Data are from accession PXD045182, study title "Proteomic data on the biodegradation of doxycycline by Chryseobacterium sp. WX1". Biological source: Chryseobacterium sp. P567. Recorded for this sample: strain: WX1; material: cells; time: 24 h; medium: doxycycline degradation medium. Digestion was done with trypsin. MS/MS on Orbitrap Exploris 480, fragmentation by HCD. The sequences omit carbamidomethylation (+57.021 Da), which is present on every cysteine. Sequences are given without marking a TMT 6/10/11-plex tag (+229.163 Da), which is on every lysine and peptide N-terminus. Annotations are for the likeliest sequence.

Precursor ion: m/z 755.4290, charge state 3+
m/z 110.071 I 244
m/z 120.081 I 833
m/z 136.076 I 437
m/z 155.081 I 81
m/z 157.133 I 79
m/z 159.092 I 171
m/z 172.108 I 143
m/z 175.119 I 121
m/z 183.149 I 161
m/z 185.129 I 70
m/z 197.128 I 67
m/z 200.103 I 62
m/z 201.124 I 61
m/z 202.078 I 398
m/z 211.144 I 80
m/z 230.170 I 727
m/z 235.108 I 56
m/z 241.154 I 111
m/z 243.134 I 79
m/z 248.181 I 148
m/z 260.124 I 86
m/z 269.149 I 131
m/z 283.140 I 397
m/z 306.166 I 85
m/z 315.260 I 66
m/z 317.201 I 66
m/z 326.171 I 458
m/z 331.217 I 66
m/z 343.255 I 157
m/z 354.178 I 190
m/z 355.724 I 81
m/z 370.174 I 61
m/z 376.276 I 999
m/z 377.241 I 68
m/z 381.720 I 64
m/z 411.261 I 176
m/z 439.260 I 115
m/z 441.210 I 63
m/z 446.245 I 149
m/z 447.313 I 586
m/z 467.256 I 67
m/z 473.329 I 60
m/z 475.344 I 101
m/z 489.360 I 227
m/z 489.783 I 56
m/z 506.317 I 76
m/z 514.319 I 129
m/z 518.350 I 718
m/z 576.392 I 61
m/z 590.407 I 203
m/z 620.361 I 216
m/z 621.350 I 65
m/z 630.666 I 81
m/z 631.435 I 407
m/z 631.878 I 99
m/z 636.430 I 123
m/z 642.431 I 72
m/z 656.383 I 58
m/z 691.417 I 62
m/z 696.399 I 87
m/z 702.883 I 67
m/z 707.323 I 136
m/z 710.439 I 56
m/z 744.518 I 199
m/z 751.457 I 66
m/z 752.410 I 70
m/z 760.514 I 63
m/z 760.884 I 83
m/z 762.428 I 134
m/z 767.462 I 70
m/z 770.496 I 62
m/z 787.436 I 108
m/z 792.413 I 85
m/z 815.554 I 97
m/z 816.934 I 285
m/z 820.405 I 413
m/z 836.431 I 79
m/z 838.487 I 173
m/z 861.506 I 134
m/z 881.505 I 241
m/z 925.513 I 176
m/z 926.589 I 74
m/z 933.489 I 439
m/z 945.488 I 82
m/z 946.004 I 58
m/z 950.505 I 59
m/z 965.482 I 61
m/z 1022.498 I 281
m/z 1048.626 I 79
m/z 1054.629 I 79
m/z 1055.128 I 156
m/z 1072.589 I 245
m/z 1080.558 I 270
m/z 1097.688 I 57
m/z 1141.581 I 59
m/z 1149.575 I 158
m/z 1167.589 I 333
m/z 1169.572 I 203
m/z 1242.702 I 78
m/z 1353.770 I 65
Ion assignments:
376.276: y1+
447.313: y2+
518.350: y3+
631.435: y4+
744.518: y5+
815.554: y6+
1097.688: y9+
331.217: b1+
446.245: b2+
707.323: b4+
820.405: b5+
933.489: b6+
1080.558: b7+
1167.589: b8+
926.589: y7-NH3+
1149.575: b8-H2O+
792.413: a5+
283.140: int PGQ
354.178: int PGQA
370.174: int SPGQ
120.081: imm(F)
230.170: cleaved tag
Candidates, best first:
  TN[+0.9840]CTLIFSPGQALLAAK (near certain, 99%)
Elemental formula: C96[13C]8H172N22[15N]2O29S; Calculated mass: 2263.2652 Da; Precursor error: -0.0 ppm; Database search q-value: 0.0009; Measured neutral mass: 2263.265 Da; Order not fixed by the main ion series: C3-T4, P9-Q11